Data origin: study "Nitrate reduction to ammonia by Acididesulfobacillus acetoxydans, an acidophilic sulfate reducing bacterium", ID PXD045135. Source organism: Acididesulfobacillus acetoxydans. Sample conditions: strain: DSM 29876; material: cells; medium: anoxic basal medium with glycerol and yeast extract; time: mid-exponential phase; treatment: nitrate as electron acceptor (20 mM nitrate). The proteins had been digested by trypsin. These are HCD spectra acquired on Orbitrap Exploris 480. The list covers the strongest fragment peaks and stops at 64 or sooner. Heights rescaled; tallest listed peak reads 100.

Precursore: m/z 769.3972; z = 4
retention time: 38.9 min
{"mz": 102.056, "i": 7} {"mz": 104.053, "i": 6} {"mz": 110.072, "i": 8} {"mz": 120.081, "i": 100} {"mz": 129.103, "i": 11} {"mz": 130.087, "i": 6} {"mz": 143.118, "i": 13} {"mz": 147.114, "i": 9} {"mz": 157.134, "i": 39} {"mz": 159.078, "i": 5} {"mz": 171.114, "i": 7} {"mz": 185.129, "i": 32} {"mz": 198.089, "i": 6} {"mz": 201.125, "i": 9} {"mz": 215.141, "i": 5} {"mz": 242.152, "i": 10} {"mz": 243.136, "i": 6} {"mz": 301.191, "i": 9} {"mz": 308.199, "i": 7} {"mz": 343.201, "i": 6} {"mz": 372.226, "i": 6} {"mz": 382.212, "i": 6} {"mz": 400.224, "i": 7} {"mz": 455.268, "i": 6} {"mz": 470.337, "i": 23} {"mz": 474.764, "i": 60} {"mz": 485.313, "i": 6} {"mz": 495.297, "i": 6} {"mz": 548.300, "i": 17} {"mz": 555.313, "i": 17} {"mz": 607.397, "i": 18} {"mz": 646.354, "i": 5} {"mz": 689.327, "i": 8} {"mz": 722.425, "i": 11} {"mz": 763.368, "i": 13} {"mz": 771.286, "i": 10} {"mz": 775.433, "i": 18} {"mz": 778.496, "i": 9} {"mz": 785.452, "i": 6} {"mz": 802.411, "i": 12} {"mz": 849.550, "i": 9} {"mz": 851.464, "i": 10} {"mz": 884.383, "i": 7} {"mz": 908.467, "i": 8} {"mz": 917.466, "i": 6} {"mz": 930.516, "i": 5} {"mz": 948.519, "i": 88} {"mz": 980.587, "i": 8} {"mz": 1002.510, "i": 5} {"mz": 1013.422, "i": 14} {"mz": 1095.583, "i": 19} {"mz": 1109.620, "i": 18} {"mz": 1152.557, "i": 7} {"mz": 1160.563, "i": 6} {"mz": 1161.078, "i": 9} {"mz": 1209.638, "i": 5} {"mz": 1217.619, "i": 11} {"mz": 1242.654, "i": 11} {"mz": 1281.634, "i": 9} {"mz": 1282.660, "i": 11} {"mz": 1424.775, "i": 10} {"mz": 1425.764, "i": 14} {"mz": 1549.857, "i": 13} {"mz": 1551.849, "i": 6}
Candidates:
1) LAGTGIEIENMMHQPPLFFPEDHPLIK, almost certain
Modified residues: none | Formula: C141H216N34O39S2 | Error: +6.2 ppm | Matched intensity: 73% | Cleavages seen: 15 of 26 | From protein: Beta-Ala-Xaa dipeptidase (DEACI_2857, A0A8S0WPU6) | Species: Acididesulfobacillus acetoxydans | Observed mass: 3073.560 Da | Stretches of unproven order: L1-A2, E7-I8, E9-Q14, P15-L17, P24-I26
Marked peaks:
mz,ion
147.114,y1
470.337,y4
607.397,y5
722.425,y6
851.464,y7
948.519,y8
474.764,y8 2+
1095.583,y9
548.300,y9 2+
1242.654,y10
1549.857,y13
775.433,y13 2+
1160.563,y19 2+
1281.634,y21 2+
185.129,b2
242.152,b3
343.201,b4
400.224,b5
763.368,b14 2+
129.103,y1-H2O
130.087,y1-NH3
930.516,y8-H2O
382.212,b5-H2O
495.297,b6-H2O
157.134,a2
372.226,a5
143.118,GI-CO internal
159.078,GT internal
171.114,GI internal
215.141,IE-CO internal
243.136,IE internal
308.199,PPL internal
455.268,PPLF internal
689.327,PEDHPL internal
102.056,imm. E
104.053,imm. M
110.072,imm. H
120.081,imm. F